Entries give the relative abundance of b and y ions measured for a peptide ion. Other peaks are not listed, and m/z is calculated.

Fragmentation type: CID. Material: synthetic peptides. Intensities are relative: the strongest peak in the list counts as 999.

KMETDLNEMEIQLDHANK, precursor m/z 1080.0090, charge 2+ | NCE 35
[1015.962,999] (y17^2+), [1006.956,695] (b17^2+), [1690.766,521] (b14), [938.505,348] (y8), [1334.597,337] (b11), [1198.589,326] (y10), [1441.674,315] (y12), [1554.758,315] (y13),
[469.252,293] (y4), [605.260,239] (b5), [950.441,239] (y16^2+), [1221.513,228] (b10), [825.421,206] (y7), [961.430,195] (b8), [1327.631,195] (y11), [1067.548,163] (y9),
[1462.655,163] (b12), [1575.739,152] (b13), [949.935,141] (b16^2+), [697.363,119] (y6), [584.279,109] (y5), [718.344,109] (b6), [1770.833,98] (y15), [1092.470,87] (b9),
[1669.785,87] (y14), [832.387,76] (b7), [885.920,76] (y15^2+), [914.416,76] (b15^2+), [1827.825,76] (b15), [1899.875,65] (y16), [1898.862,43] (b16), [389.185,33] (b3),
[788.373,33] (b13^2+), [332.193,22] (y3), [490.233,22] (b4), [835.396,22] (y14^2+), [845.887,22] (b14^2+), [721.341,11] (y12^2+), [731.831,11] (b12^2+)

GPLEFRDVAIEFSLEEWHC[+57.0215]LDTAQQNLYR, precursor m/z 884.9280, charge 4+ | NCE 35
[1067.177,999] (b27^3+), [821.426,629] (y6), [693.368,410] (y5), [1215.083,380] (b20^2+), [852.899,300] (y13^2+), [991.468,300] (b25^3+), [565.309,280] (y4), [985.510,270] (b9),
[1272.597,250] (b21^2+), [1358.639,240] (b23^2+), [731.372,200] (b13^2+), [917.420,200] (y14^2+), [981.942,200] (y15^2+), [1078.526,190] (b18^2+), [1098.594,180] (b10), [1155.534,180] (y18^2+),
[1158.541,180] (b19^2+), [338.182,150] (y2), [848.734,150] (b21^3+), [614.322,140] (b11^2+), [687.856,140] (b12^2+), [993.511,140] (y8), [1038.484,140] (y16^2+), [1108.538,140] (y9),
[1323.121,120] (b22^2+), [1220.055,110] (y19^2+), [772.697,100] (b19^3+), [787.914,100] (b14^2+), [1221.622,100] (y10), [810.391,90] (b20^3+), [1009.997,90] (b17^2+), [1082.000,90] (y17^2+),
[1227.637,90] (b11), [759.860,80] (y12^2+), [892.464,80] (y7), [451.266,70] (y3), [948.781,70] (b24^3+), [875.080,60] (y21^3+), [914.473,60] (b8), [1128.210,60] (y27^3+),
[497.259,50] (y8^2+), [691.330,50] (y11^2+), [770.692,50] (y18^3+), [1047.501,50] (y25^3+), [411.217,40] (y6^2+), [446.735,40] (y7^2+), [493.259,40] (b9^2+), [549.801,40] (b10^2+),
[719.353,40] (b18^3+), [851.401,40] (y20^3+), [906.095,40] (b23^3+), [998.479,40] (y24^3+), [1029.482,40] (b26^3+), [1090.516,40] (y26^3+), [1160.561,40] (y28^3+), [1276.597,40] (y20^2+),
[1422.668,40] (b24^2+), [554.773,30] (y9^2+), [700.378,30] (b6), [457.740,20] (b8^2+), [544.277,20] (b5), [568.935,20] (y13^3+), [611.315,20] (y10^2+), [815.405,20] (b7),
[946.445,20] (y23^3+), [1374.705,20] (b12), [347.188,10] (y5^2+), [692.658,10] (y16^3+), [721.669,10] (y17^3+), [1312.116,10] (y21^2+), [1381.653,10] (y11)

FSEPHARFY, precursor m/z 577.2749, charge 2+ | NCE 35
[790.399,999] (y6), [395.703,779] (y6^2+), [486.738,609] (b8^2+), [556.288,300] (y4), [347.177,290] (y5^2+), [972.469,230] (b8), [503.741,190] (y8^2+), [485.251,150] (y3),
[693.347,130] (y5), [182.081,120] (y1), [235.108,100] (b2), [413.204,80] (b7^2+), [825.400,80] (b7), [919.442,80] (y7), [329.150,60] (y2), [460.225,60] (y7^2+),
[598.262,50] (b5), [669.299,50] (b6), [364.150,40] (b3), [1006.474,20] (y8)

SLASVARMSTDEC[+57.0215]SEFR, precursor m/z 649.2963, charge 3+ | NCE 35
[873.383,999] (y15^2+), [744.814,475] (y12^2+), [837.864,337] (y14^2+), [631.245,237] (y10^2+), [886.385,175] (b16^2+), [794.348,137] (y13^2+), [624.798,125] (b12^2+), [522.209,100] (y8^2+),
[698.293,75] (y5), [709.295,75] (y11^2+), [812.851,75] (b15^2+), [1043.410,75] (y8), [201.123,62] (b2), [452.239,62] (b9^2+), [538.262,62] (y4), [560.277,50] (b11^2+),
[704.813,50] (b13^2+), [816.440,50] (b8), [827.335,50] (y6), [942.362,50] (y7), [272.160,37] (b3), [322.187,37] (y2), [458.261,37] (b5), [471.685,37] (y7^2+),
[748.329,37] (b14^2+), [903.472,37] (b9), [359.193,25] (b4), [451.230,25] (y3), [502.763,25] (b10^2+), [529.298,25] (b6), [565.725,25] (y9^2+), [685.399,25] (b7),
[1004.519,25] (b10), [349.650,12] (y5^2+), [408.723,12] (b8^2+), [414.171,12] (y6^2+), [1119.546,12] (b11)